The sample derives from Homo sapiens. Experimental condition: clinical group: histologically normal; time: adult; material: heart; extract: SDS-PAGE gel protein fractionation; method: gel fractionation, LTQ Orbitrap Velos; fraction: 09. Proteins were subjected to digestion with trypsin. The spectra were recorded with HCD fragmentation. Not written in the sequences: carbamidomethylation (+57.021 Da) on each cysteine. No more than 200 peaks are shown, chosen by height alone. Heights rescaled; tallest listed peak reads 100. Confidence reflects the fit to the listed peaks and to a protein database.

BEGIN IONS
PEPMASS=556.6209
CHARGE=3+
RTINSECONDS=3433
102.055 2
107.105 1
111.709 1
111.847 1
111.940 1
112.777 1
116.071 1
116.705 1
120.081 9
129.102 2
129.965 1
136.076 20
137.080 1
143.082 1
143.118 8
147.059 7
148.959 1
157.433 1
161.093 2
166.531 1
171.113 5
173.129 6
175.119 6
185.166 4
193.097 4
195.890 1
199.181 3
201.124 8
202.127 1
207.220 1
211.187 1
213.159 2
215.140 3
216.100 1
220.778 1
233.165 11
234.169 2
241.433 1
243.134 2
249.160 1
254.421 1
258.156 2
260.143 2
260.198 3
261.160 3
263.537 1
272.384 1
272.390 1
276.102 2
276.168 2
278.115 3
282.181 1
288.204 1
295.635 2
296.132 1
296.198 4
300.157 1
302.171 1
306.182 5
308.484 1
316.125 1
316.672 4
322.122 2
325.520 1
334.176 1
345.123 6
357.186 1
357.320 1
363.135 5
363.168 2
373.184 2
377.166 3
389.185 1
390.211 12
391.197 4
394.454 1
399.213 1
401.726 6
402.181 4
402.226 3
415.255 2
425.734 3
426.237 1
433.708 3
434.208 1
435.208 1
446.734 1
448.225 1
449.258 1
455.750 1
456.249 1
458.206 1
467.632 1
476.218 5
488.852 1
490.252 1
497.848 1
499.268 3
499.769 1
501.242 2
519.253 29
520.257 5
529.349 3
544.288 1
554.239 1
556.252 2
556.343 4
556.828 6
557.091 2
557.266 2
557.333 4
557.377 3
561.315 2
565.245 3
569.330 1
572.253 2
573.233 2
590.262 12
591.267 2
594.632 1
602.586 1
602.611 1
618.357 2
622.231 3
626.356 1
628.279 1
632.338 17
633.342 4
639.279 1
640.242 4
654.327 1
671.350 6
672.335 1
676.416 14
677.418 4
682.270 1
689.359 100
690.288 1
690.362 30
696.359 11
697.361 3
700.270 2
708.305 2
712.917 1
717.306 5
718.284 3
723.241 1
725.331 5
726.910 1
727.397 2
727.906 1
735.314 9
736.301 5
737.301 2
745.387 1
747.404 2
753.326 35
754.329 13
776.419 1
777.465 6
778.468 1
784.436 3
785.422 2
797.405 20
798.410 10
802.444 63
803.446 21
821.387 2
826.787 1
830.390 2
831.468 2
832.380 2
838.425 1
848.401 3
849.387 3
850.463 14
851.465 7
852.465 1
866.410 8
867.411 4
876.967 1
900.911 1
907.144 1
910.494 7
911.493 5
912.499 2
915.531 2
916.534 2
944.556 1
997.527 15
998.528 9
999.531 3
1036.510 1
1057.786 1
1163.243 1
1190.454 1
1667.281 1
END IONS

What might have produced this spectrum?
[Carbamyl]-STMINYLLGLENTR (0.99)

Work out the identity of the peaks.
175.119 = y1+ | 276.168 = y2+ | 390.211 = y3+ | 519.253 = y4+ | 632.338 = y5+ | 316.672 = y5++ | 689.359 = y6+ | 802.444 = y7+ | 401.726 = y7++ | 915.531 = y8+ | 363.135 = b3+ | 476.218 = b4+ | 590.262 = b5+ | 753.326 = b6+ | 866.410 = b7+ | 1036.510 = b9+ | 258.156 = y2-H2O+ | 373.184 = y3-NH3+ | 501.242 = y4-H2O+ | 671.350 = y6-H2O+ | 672.335 = y6-NH3+ | 784.436 = y7-H2O+ | 785.422 = y7-NH3+ | 449.258 = y8-H2O++ | 345.123 = b3-H2O+ | 458.206 = b4-H2O+ | 572.253 = b5-H2O+ | 573.233 = b5-NH3+ | 735.314 = b6-H2O+ | 736.301 = b6-NH3+ | 848.401 = b7-H2O+ | 849.387 = b7-NH3+ | 448.225 = a4+ | 725.331 = a6+ | 143.118 = int. LG-CO | 171.113 = int. LG | 215.140 = int. LE-CO | 216.100 = int. NT | 243.134 = int. LE | 278.115 = int. NY | 300.157 = int. GLE | 391.197 = int. INY | 102.055 = Imm-E | 136.076 = Imm-Y | 137.080 = Imm-Y iso1 | 402.226 = y7++ iso1 | 520.257 = y4+ iso1 | 591.267 = b5+ iso1 | 633.342 = y5+ iso1 | 690.362 = y6+ iso1 | 737.301 = b6-NH3+ iso1 | 754.329 = b6+ iso1 | 803.446 = y7+ iso1 | 867.411 = b7+ iso1 | 916.534 = y8+ iso1

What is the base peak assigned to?
The peak at m/z 689.359 comes from y6+, that is, the last 6 residues (GLENTR), charge 1+.

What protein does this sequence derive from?
Sarcalumenin (SRL, Q86TD4), residues 107 to 120.

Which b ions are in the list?
b3, b4, b5, b6, b7 and b9.

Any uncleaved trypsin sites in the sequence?
Count: 0.